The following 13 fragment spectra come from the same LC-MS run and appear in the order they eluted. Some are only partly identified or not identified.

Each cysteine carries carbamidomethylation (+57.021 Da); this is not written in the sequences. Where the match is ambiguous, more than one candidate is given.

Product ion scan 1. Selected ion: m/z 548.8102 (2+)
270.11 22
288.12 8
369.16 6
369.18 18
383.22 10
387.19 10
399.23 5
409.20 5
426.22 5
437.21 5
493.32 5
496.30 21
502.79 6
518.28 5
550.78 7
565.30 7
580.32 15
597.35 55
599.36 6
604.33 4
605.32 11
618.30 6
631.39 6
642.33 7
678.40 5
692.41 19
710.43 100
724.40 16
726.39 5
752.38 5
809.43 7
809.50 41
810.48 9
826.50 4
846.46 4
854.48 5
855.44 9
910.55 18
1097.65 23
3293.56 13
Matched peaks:
- 383.22: y3 +AHR
- 496.30: y4 +I
- 597.35: y5 +T
- 710.43: y6 +L
- 809.50: y7 +V
- 910.55: y8 +T
- 288.12: b3 +DAT
- 387.19: b4 +V
- 580.32: y5-NH3
- 270.11: b3-H2O
- 369.18: b4-H2O
Candidate: DATVLTIAHR
Match probability: 99%

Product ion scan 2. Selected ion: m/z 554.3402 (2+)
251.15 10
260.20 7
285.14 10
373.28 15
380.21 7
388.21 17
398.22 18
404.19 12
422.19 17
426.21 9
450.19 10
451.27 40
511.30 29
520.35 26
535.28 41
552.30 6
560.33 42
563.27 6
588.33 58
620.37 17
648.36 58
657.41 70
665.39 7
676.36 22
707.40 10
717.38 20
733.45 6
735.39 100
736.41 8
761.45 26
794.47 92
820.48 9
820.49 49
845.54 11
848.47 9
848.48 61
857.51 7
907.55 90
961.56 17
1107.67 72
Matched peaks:
- 260.20: y2 +IK
- 373.28: y3 +L
- 520.35: y4 +F
- 657.41: y5 +H
- 794.47: y6 +H
- 907.55: y7 +L
- 451.27: b4
- 588.33: b5 +H
- 735.39: b6 +F
- 848.48: b7 +L
- 961.56: b8 +I
- 717.38: b6-H2O
- 560.33: a5
- 707.40: a6
- 820.49: a7
- 1107.67: precursor
- 251.15: int(LH)
- 388.21: int(LHH)
- 398.22: int(HFL)
- 422.19: int(HHF)
- 511.30: int(HFLI)
- 535.28: int(LHHF)
Candidate: TVLHHFLIK
Match probability: 99%

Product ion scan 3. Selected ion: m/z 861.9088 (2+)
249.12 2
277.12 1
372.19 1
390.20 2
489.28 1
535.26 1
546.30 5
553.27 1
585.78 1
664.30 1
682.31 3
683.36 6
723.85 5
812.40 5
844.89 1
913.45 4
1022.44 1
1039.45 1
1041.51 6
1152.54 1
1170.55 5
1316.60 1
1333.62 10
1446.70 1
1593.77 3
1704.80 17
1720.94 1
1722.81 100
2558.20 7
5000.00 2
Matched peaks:
- 489.28: y4
- 546.30: y5 +G
- 683.36: y6 +H
- 812.40: y7 +E
- 913.45: y8 +T
- 1041.51: y9 +Q
- 1170.55: y10 +E
- 585.78: y10++
- 1333.62: y11 +Y
- 1446.70: y12 +L
- 723.85: y12++
- 1593.77: y13 +F
- 277.12: b2 +EF
- 390.20: b3 +L
- 553.27: b4 +Y
- 682.31: b5 +E
- 1152.54: y10-H2O
- 1316.60: y11-NH3
- 372.19: b3-H2O
- 535.26: b4-H2O
- 664.30: b5-H2O
- 1022.44: b8-H2O
- 249.12: a2
- 1722.81: precursor
Candidate: EFLYEQTEHGNISR
Match probability: 99%

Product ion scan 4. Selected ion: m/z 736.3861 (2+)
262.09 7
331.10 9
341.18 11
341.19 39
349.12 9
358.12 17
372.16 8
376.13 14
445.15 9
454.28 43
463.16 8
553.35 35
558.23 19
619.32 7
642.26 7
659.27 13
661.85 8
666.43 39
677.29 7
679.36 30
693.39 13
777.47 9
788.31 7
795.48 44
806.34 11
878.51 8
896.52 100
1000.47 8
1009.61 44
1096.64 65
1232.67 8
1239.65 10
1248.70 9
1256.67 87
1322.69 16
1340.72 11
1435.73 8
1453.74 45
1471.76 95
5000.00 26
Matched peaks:
- 341.19: y3 +HGK
- 454.28: y4 +I
- 553.35: y5 +V
- 666.43: y6 +L
- 795.48: y7 +E
- 896.52: y8 +T
- 1009.61: y9 +L
- 1096.64: y10 +S
- 1256.67: y11 +C
- 679.36: y12++ +T
- 376.13: b3 +NTC
- 463.16: b4 +S
- 677.29: b6 +LT
- 806.34: b7 +E
- 777.47: y7-H2O
- 878.51: y8-H2O
- 358.12: b3-H2O
- 445.15: b4-H2O
- 558.23: b5-H2O
- 1471.76: precursor
- 262.09: int(TC)
Candidate: NTCSLTELVIHGK
Match probability: 99%

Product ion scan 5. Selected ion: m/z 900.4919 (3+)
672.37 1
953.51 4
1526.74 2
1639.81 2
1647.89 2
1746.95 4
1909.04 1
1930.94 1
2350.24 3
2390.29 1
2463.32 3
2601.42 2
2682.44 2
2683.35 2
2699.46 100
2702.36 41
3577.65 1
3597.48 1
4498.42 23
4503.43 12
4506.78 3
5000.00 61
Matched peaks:
- 953.51: y8
- 2350.24: y20
- 2463.32: y21 +L
- 1647.89: b14
- 1746.95: b15 +V
- 2390.29: b21
- 2699.46: precursor
Candidate: VHLDKNQQTLVENKVPAFQSIYK
Match probability: 60%
Not ruled out: none of these - 40%

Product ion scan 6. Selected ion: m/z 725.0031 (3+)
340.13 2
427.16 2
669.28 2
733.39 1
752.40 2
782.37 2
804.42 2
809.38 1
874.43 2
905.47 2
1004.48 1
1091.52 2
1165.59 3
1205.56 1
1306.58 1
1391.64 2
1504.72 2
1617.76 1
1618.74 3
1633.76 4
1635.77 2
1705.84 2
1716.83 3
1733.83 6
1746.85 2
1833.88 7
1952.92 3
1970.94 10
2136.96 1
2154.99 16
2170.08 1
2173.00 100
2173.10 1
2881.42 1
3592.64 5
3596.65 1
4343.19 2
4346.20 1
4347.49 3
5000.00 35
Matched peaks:
- 752.40: y6
- 1004.48: y8 +HD
- 1091.52: y9 +S
- 1205.56: y10 +N
- 1391.64: y11 +W
- 1504.72: y12 +L
- 1633.76: y13 +E
- 1746.85: y14 +I
- 1833.88: y15 +S
- 1970.94: y16 +H
- 340.13: b3 +SDH
- 427.16: b4 +S
- 669.28: b6 +IE
- 782.37: b7 +L
- 1306.58: b11
- 1952.92: y16-H2O
- 2173.00: precursor
Candidate: SDHSIELWNSHDSFTLER
Match probability: 99%

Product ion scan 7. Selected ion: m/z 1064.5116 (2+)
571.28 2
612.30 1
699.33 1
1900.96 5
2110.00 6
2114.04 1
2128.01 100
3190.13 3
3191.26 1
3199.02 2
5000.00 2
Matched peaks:
- 612.30: y6
- 699.33: y7 +S
- 571.28: b5
- 2128.01: precursor
Candidate: ENVEVLEKDEMLSGFSSSK
Match probability: 60%
Not ruled out: none of these - 40%

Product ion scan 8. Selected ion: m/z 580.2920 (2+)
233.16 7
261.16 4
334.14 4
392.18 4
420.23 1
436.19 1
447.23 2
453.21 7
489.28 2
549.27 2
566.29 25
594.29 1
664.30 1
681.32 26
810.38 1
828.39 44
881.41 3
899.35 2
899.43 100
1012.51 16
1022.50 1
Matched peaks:
- 453.21: y3 +YDR
- 566.29: y4 +L
- 681.32: y5 +D
- 828.39: y6 +F
- 899.43: y7 +A
- 1012.51: y8 +L
- 261.16: b2 +FL
- 594.29: b5 +AFD
- 436.19: y3-NH3
- 549.27: y4-NH3
- 810.38: y6-H2O
- 881.41: y7-H2O
- 233.16: a2
- 334.14: int(AFD)
- 392.18: int(DLY)
- 447.23: int(LAFD)
Candidate: FLAFDLYDR
Match probability: 99%

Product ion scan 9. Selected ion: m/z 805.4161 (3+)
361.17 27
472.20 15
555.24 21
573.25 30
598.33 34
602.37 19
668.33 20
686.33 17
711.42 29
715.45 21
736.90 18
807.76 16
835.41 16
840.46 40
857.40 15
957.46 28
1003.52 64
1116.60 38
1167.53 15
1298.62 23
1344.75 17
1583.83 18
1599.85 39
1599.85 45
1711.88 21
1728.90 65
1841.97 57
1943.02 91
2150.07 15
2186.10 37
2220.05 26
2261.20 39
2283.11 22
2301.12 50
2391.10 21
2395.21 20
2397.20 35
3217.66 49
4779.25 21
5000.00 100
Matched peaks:
- 598.33: y5
- 711.42: y6 +L
- 840.46: y7 +E
- 1003.52: y8 +Y
- 1116.60: y9 +L
- 1599.85: y13
- 1728.90: y14 +E
- 1841.97: y15 +L
- 1943.02: y16 +T
- 2186.10: y18 +DQ
- 2301.12: y19 +D
- 472.20: b4
- 573.25: b5 +T
- 686.33: b6 +L
- 1298.62: b11
- 1711.88: y14-NH3
- 2283.11: y19-H2O
- 555.24: b5-H2O
- 668.33: b6-H2O
- 1167.53: b10-H2O
Candidate: LDDQTLEQQNLLYELSHINK
Match probability: 99%

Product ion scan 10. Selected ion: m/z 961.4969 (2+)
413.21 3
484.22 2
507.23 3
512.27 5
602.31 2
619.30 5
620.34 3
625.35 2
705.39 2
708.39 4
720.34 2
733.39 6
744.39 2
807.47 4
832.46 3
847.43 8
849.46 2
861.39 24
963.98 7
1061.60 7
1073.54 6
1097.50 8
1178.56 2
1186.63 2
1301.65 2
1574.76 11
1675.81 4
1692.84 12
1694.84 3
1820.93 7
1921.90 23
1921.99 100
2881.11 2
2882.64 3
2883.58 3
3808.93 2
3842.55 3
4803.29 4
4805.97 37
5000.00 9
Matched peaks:
- 861.39: y7
- 1073.54: y9 +LV
- 1186.63: y10 +L
- 1301.65: y11 +D
- 1692.84: y14 +PFF
- 1820.93: y15 +K
- 849.46: b7
- 1061.60: b9 +LV
- 1675.81: y14-NH3
- 1921.99: precursor
Candidate: TKPFFDLLVPNIDSCR
Match probability: 90%

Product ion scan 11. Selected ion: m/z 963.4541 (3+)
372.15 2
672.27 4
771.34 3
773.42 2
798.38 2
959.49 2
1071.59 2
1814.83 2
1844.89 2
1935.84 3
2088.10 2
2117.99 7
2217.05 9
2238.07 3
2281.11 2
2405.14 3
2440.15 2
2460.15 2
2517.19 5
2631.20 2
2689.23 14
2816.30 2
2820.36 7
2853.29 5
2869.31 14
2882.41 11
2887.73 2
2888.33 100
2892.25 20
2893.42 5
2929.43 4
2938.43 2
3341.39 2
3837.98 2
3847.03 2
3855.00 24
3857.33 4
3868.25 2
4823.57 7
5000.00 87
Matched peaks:
- 1844.89: y15
- 2117.99: y17 +CL
- 2217.05: y18 +V
- 2460.15: y20 +GW
- 2517.19: y21 +G
- 2689.23: y23 +GD
- 372.15: b4
- 672.27: b7 +GGW
- 771.34: b8 +V
- 1935.84: b18-H2O
- 2888.33: precursor
Candidate: AQGDGGWVCLQNCHLAVSWMQTLEK
Match probability: 90%

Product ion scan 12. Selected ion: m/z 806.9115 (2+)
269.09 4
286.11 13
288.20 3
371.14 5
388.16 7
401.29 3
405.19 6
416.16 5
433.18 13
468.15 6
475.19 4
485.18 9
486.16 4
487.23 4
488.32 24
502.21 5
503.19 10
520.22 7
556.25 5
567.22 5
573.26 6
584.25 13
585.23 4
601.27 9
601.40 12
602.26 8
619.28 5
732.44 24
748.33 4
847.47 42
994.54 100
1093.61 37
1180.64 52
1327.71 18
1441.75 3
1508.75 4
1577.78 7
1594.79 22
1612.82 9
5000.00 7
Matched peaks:
- 288.20: y2 +LR
- 401.29: y3 +I
- 488.32: y4 +S
- 601.40: y5 +I
- 732.44: y6 +M
- 847.47: y7 +D
- 994.54: y8 +F
- 1093.61: y9 +V
- 1180.64: y10 +S
- 1327.71: y11 +F
- 1441.75: y12 +N
- 286.11: b3 +NGN
- 433.18: b4 +F
- 520.22: b5 +S
- 619.28: b6 +V
- 269.09: b3-NH3
- 416.16: b4-NH3
- 502.21: b5-H2O
- 503.19: b5-NH3
- 601.27: b6-H2O
- 602.26: b6-NH3
- 405.19: a4
- 1612.82: precursor
Candidate: NGNFSVFDMISILR
Match probability: 99%

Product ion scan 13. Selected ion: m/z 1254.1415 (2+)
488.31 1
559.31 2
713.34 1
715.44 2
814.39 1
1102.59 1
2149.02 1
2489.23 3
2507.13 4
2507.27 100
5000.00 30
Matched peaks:
- 488.31: y4
- 715.44: y6 +LN
- 713.34: b8
- 814.39: b9 +T
- 2149.02: b20
- 2507.27: precursor
Candidate: TPDIGGTATTTQFIECVLNEIVK
Match probability: 60%
Not ruled out: none of these - 40%

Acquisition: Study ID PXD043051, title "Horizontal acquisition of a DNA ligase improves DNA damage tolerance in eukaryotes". The sample was taken from Adineta vaga. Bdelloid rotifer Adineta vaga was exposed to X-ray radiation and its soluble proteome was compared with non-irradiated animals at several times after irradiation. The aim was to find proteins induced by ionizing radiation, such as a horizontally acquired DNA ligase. Conditions of this sample: material: whole animal soluble protein extract. Digestion of the proteins employed trypsin. The mass spectrometer was timsTOF Pro.